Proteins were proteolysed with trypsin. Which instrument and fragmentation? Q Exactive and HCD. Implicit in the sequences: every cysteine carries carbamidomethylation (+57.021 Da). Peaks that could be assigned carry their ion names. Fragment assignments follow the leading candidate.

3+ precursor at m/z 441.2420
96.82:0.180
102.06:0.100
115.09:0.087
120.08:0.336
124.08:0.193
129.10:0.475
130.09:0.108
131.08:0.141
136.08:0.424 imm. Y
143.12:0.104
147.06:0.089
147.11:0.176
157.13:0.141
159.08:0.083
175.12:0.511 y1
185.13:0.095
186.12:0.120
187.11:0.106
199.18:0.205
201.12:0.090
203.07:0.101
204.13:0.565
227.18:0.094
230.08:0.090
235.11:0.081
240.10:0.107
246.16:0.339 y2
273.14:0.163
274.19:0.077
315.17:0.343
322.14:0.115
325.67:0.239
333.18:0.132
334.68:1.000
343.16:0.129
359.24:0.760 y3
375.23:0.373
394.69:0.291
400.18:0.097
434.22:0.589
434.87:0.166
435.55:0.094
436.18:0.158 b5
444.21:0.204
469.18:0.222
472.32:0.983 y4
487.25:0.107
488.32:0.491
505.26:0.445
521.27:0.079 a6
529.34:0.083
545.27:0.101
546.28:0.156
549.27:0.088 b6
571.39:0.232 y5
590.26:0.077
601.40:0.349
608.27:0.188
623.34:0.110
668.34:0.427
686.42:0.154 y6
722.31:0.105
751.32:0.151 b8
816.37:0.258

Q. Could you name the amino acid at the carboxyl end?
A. Arginine, i.e. R.

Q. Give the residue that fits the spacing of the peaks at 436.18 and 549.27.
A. It works out to 113.09, which fits leucine or isoleucine (L/I) (residue mass 113.08).

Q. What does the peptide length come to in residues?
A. 13 residues long.

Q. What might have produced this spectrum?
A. YGSAGISDVLIAR - very strong

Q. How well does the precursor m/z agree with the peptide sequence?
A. Against the calculated m/z of 441.2419, the error is +0.3 ppm.

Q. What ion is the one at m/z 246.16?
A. The annotation at m/z 246.16 is y2, which stands for the last 2 residues (AR), charge 1+.